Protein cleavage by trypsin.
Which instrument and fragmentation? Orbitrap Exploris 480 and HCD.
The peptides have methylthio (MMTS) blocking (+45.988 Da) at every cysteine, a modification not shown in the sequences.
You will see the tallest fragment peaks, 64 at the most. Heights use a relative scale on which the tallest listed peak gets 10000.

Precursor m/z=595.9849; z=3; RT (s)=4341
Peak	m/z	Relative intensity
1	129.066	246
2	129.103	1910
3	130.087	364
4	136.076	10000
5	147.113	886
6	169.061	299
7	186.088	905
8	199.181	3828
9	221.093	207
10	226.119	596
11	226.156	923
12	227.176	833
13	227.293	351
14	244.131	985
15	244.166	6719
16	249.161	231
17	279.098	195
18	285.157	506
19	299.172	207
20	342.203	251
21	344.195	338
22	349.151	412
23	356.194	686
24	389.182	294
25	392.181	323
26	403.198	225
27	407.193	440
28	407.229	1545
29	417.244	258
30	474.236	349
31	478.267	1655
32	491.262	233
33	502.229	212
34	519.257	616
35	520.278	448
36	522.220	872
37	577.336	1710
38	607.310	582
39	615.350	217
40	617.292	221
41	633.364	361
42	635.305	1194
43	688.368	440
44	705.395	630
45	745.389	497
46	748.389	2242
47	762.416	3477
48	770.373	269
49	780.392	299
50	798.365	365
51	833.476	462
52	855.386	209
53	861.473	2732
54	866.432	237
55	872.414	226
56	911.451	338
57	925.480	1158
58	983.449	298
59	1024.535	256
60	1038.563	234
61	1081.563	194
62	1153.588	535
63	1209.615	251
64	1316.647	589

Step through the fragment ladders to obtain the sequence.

The precursor ion at m/z 595.9849 carries charge 3+, so its neutral mass is 1784.933 Da.

y fragments, read from the C-terminus, starting with one water and one proton (19.018):
y1 147.113: +128.095 = K
y2 244.166: +97.053 = P
y3 407.229: +163.063 = Y
y4 478.267: +71.038 = A
y5 577.336: +99.069 = V
y6 705.395: +128.059 = Q
y7 762.416: +57.021 = G
y8 925.480: +163.064 = Y
y9 1038.563: +113.083 = L/I
y10 1153.588: +115.025 = D
y11 1316.647: +163.059 = Y
The last y ion falls 469.29 short of MH+, which corresponds to a stretch that the mass alone does not identify

b fragments, read from the N-terminus, starting with one proton (1.007):
b2 227.176: +226.169 = perhaps L/I + L/I
b3 342.203: +115.027 = D
b5 633.364: +291.161 = a mass that would fit K + Y
b6 748.389: +115.025 = D
b7 861.473: +113.084 = L/I
b8 1024.535: +163.062 = Y
b9 1081.563: +57.028 = G
b10 1209.615: +128.052 = Q

Between the cleavages of b 342.203 and y 1316.647, by the precursor mass: 128.10 = K

That gives <gap 226.169>DKYDLYGQVAYPK; these steps do not settle the rest. L = Leu or Ile.

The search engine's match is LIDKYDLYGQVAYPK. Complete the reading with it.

- LI: calculated 226.168, observed 226.169
The whole peptide comes to 1784.935 Da, against 1784.933 measured.

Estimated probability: 0.99
Fragment annotation:
ion	m/z
y1-H2O	129.103
y1-NH3	130.087
immonium Y	136.076
y1	147.113
GQ internal	186.088
a2	199.181
YG internal	221.093
y2-H2O	226.156
b2	227.176
DK internal	244.131
y2	244.166
YD internal	279.098
GQV internal	285.157
QVA internal	299.172
b3	342.203
YGQ internal	349.151
GQVA internal	356.194
YDL internal	392.181
DKY internal	407.193
y3	407.229
y4	478.267
IDKY internal	520.278
DKYD internal	522.220
y5	577.336
b5-H2O	615.350
b5	633.364
y6-NH3	688.368
y6	705.395
y7-NH3	745.389
b6	748.389
y7	762.416
y13++	780.392
a7	833.476
b7	861.473
y8	925.480
b8	1024.535
y9	1038.563
b9	1081.563
y10	1153.588
b10	1209.615
y11	1316.647